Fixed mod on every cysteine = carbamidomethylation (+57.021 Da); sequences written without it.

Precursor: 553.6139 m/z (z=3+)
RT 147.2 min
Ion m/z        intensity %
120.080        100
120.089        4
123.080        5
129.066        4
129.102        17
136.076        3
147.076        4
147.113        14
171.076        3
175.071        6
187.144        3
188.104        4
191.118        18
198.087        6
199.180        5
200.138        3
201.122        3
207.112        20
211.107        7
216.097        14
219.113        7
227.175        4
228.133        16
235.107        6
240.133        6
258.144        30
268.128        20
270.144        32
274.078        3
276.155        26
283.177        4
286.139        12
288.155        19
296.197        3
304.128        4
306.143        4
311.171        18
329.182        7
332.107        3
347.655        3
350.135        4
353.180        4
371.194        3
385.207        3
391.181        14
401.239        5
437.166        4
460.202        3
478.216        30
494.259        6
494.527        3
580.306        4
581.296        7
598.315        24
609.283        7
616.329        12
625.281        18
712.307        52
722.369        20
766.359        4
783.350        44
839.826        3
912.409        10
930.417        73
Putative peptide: SSLLNTIFASFSDEK
Chance of being right: 99%
Alternatives: nothing close
Calculated mass: 1657.8199 Da; Precursor error: -0.0 ppm; Matched intensity: 82%; Precursor neutral mass: 1657.820 Da; Order not fixed by the main ion series: N5-T6
Annotation:
| m/z | ion |
|---|---|
| 120.08 | F immonium |
| 930.42 | y8 |
| 712.31 | y6 |
| 783.35 | y7 |
| 270.14 | b3-H2O |
| 258.14 | y2-H2O |
| 478.22 | y4 |
| 276.16 | y2 |
| 598.32 | b6-H2O |
| 207.11 | int. SF-CO |
| 288.16 | b3 |
| 625.28 | y5 |
| 191.12 | int. FA-CO |
| 311.17 | int. LNT-H2O |
| 129.10 | y1-H2O |
| 228.13 | int. LN |
| 147.11 | y1 |
| 391.18 | y3 |
| 216.10 | int. NT |
| 616.33 | b6 |
| 912.41 | y8-H2O |
| 219.11 | int. FA |
| 329.18 | int. LNT |
| 235.11 | int. SF |
| 175.07 | b2 |
| 198.09 | int. NT-H2O |
| 401.24 | b4 |
| 199.18 | int. LL-CO |
| 188.10 | int. NT-CO |
| 306.14 | int. FAS |
| 227.18 | int. LL |
| 350.14 | int. FSD |
| 437.17 | int. SFSD |
| 147.08 | a2 |
| 332.11 | int. SDE |
| 347.66 | y6-H2O^2 |
| 201.12 | int. SL |
| 460.20 | y4-H2O |
| 200.14 | int. LN-CO |

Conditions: The sample analysed here came from Mytilus edulis. Sample conditions: material: digestive gland mitochondria; extract: phosphoprotein enrichment; treatment: hypoxia-reoxygenation (10 min anoxia, 15 min reoxygenation). Proteolytic enzyme: trypsin. Analysis was carried out on Q Exactive.